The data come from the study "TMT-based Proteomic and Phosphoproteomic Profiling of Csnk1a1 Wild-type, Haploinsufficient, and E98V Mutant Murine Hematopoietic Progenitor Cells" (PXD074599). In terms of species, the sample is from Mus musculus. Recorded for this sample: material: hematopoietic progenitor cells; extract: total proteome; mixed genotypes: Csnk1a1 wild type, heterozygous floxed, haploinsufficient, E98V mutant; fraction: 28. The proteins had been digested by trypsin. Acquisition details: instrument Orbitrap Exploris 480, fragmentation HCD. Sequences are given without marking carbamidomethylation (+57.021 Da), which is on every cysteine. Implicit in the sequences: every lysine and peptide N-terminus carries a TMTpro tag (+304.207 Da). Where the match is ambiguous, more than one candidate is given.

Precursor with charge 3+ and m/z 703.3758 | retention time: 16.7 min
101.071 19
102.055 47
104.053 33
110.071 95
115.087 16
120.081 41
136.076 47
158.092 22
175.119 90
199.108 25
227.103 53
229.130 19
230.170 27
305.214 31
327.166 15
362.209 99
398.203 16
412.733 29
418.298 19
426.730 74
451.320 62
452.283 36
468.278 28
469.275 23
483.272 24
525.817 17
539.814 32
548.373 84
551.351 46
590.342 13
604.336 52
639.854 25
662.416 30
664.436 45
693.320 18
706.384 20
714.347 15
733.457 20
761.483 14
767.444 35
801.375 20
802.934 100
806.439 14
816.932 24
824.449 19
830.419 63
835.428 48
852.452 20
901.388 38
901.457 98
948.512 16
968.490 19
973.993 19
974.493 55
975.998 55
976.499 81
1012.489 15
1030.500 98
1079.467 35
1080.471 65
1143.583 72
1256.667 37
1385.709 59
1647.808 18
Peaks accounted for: 102.06 = immonium E, 104.05 = immonium M, 120.08 = immonium F, 158.09 = y1-NH3, 175.12 = y1, 229.13 = y2-NH3, 305.21 = cleaved tag, 362.21 = b3++, 426.73 = b4++, 483.27 = b5++, 539.81 = b6++, 604.34 = b7++, 639.85 = b8++, 706.38 = b3-NH3, 816.93 = b12++, 830.42 = y8, 835.43 = b4-NH3, 852.45 = b4, 901.46 = y9, 948.51 = b5-NH3, 1012.49 = y10-H2O, 1030.50 = y10, 1143.58 = y11, 1256.67 = y12, 1385.71 = y13, 1647.81 = y15
Putative IDs: {"RFDEILEASD(-h2o)GIMVAR": 0.65, "RFDEILEAS(-h2o)DGIMVAR": 0.20}
The peaks do not settle the modification site.
Organism: Mus musculus